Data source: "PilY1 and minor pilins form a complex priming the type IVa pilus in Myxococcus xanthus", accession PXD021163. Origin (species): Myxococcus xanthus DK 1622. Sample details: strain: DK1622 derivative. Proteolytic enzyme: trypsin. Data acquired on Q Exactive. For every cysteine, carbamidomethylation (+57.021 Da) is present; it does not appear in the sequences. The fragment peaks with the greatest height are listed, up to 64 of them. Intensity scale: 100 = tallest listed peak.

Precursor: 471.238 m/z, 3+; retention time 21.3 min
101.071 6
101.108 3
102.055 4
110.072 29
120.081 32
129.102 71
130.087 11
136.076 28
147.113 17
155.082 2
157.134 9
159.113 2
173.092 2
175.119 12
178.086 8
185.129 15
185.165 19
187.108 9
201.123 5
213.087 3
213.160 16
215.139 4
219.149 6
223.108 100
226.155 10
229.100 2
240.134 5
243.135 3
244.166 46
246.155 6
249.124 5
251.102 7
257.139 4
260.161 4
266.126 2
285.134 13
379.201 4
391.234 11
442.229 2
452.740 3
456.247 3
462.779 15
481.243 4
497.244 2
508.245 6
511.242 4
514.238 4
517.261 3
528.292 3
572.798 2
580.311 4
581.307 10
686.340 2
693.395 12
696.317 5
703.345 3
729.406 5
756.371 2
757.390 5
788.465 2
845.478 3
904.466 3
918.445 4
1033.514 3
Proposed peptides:
  SYKEFTQHFPK (confidence 99%)
Molecular formula: C67H94N16O18
Share of listed intensity explained: 69%
Bonds covered: 9 of 10
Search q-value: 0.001
Protein match: Glycerol kinase (glpK, Q1CXI5)
Residues: 32-42
Protein's organism: Myxococcus xanthus
Precursor neutral mass: 1410.692 Da
Order not fixed by the main ion series: T6-Q7
Assigned peaks:
y(1)	147.113
y(2)	244.166
y(3)	391.234
y(4)	528.292
y(6)	757.390
y(7)	904.466
y(7)(2+)	452.740
y(8)	1033.514
y(8)(2+)	517.261
y(9)(2+)	581.307
y(10)(3+)	442.229
b(2)	251.102
b(3)	379.201
b(4)	508.245
b(8)(2+)	511.242
y(1)-H2O	129.102
y(1)-NH3	130.087
y(2)-H2O	226.155
y(9)-NH3(2+)	572.798
a(2)	223.108
int(FT)	249.124
int(HF-CO)	257.139
int(QH)	266.126
int(HF)	285.134
int(FTQH)	514.238
immonium Q	101.071
immonium K	101.108
immonium E	102.055
immonium H	110.072
immonium F	120.081
immonium Y	136.076